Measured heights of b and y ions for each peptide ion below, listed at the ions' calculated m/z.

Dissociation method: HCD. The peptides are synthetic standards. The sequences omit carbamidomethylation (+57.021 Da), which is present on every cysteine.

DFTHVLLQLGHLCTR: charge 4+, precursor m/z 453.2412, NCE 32
mz: 175.12 intensity: 11 ann: y1
mz: 263.10 intensity: 7 ann: b2
mz: 276.17 intensity: 9 ann: y2
mz: 343.67 intensity: 50 ann: y5^2
mz: 372.18 intensity: 50 ann: y6^2
mz: 428.73 intensity: 47 ann: y7^2
mz: 436.20 intensity: 52 ann: y3
mz: 482.94 intensity: 22 ann: y12^3
mz: 492.76 intensity: 14 ann: y8^2
mz: 501.21 intensity: 27 ann: b4
mz: 516.62 intensity: 16 ann: y13^3
mz: 549.28 intensity: 100 ann: y4
mz: 600.28 intensity: 36 ann: b5
mz: 605.84 intensity: 18 ann: y10^2
mz: 655.37 intensity: 32 ann: y11^2
mz: 686.34 intensity: 21 ann: y5
mz: 713.36 intensity: 27 ann: b6
mz: 743.36 intensity: 72 ann: y6
mz: 826.45 intensity: 3 ann: b7
mz: 856.45 intensity: 35 ann: y7
mz: 984.50 intensity: 13 ann: y8
mz: 1097.59 intensity: 4 ann: y9

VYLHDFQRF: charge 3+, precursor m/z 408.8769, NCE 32
mz: 166.09 intensity: 7 ann: y1
mz: 322.19 intensity: 5 ann: y2
mz: 425.20 intensity: 100 ann: y6^2
mz: 450.25 intensity: 17 ann: y3
mz: 481.75 intensity: 14 ann: y7^2
mz: 563.28 intensity: 7 ann: y8^2
mz: 597.31 intensity: 50 ann: y4
mz: 712.34 intensity: 96 ann: y5
mz: 849.40 intensity: 44 ann: y6
mz: 962.48 intensity: 4 ann: y7

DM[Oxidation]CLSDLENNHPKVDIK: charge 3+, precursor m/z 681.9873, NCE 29
mz: 147.11 intensity: 31 ann: y1
mz: 260.20 intensity: 79 ann: y2
mz: 263.07 intensity: 59 ann: b2
mz: 375.22 intensity: 11 ann: y3
mz: 418.75 intensity: 3 ann: y7^2
mz: 423.10 intensity: 37 ann: b3
mz: 474.29 intensity: 4 ann: y4
mz: 532.80 intensity: 5 ann: y9^2
mz: 536.18 intensity: 7 ann: b4
mz: 597.32 intensity: 9 ann: y10^2
mz: 653.86 intensity: 20 ann: y11^2
mz: 699.44 intensity: 36 ann: y6
mz: 711.37 intensity: 20 ann: y12^2
mz: 754.89 intensity: 100 ann: y13^2
mz: 811.43 intensity: 43 ann: y14^2
mz: 835.37 intensity: 4 ann: b14^2
mz: 836.50 intensity: 7 ann: y7
mz: 891.45 intensity: 67 ann: y15^2
mz: 892.88 intensity: 7 ann: b15^2
mz: 1064.58 intensity: 5 ann: y9
mz: 1508.77 intensity: 4 ann: y13